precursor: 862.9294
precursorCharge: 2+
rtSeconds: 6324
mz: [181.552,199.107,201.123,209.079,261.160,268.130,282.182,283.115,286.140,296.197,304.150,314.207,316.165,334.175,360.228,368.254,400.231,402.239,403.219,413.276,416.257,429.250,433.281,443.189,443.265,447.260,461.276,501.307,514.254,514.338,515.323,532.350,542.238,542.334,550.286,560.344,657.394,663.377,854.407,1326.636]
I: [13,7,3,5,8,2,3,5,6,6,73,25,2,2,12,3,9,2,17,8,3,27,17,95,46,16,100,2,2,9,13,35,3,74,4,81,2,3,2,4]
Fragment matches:
y_4 400.231
b_2 199.107
b_3 286.140
y_12 1326.636
b_5 514.254
p-NH3(2+) 854.407
b_3-H2O 268.130
Top hit: TPSLDSDFTFTLPAGR [possible]
Neutral mass: 1723.844 Da

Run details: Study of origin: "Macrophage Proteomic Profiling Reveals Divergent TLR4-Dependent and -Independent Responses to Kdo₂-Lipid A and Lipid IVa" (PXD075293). The biological source of the sample is Mus musculus. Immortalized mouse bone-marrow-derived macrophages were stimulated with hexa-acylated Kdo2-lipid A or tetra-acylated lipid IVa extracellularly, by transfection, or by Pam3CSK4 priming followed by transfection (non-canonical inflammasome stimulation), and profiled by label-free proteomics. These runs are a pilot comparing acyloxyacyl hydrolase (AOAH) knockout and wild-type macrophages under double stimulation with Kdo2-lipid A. Peptides were produced with trypsin as the protease. Spectra were recorded on LTQ Orbitrap Elite using HCD fragmentation.